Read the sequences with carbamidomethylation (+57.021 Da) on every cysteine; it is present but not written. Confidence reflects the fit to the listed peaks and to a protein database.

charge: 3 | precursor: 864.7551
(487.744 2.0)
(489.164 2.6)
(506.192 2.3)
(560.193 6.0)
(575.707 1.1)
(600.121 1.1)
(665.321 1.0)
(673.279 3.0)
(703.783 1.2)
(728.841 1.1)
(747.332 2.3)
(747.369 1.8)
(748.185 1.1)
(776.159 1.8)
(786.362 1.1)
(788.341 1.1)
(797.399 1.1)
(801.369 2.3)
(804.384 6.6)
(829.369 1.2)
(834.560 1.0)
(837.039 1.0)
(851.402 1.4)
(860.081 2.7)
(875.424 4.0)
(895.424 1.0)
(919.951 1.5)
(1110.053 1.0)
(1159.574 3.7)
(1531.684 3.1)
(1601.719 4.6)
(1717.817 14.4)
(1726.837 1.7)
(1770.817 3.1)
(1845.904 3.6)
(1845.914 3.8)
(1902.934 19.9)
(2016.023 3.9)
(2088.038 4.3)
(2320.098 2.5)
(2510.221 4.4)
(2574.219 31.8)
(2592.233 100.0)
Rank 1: QM(ox)TEALGPSTIRDMAVAGPEM(ox)QVK
Est. probability: 90%
Also possible: none in contention
Error: +1.6 ppm | Intensity explained: 69% | Cleavages seen: 8 of 23 | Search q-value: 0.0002 | Protein: Major vault protein (MVP, Q3SYU9) | Protein positions: 797-820 | Organism: Bos taurus | Measured neutral mass: 2591.243 Da
Assigned peaks: 747.369 y6, 804.384 y7, 875.424 y8, 487.744 y9++, 1845.914 y17, 1902.934 y18, 2016.023 y19, 506.192 b4, 747.332 b7, 1717.817 b16, 489.164 b4-NH3, 560.193 b5-NH3, 673.279 b6-NH3, 1601.719 b15-NH3, 801.369 b15-NH3++, 2592.233 precursor

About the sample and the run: Sample origin: Bos taurus. The study compares the proteome of bovine embryos developed in vivo (recovered from superovulated, inseminated donors) with embryos produced in vitro, to assess the maternal contribution to early development. Pools of 4 grade-1 embryos at five stages (4-6 cell, 8-12 cell, morula, compact morula, blastocyst) were analysed by label-free quantitative nanoLC-MS/MS, with 3-4 pools per origin and stage. Proteolysis was carried out with trypsin. The mass spectrometer was timsTOF.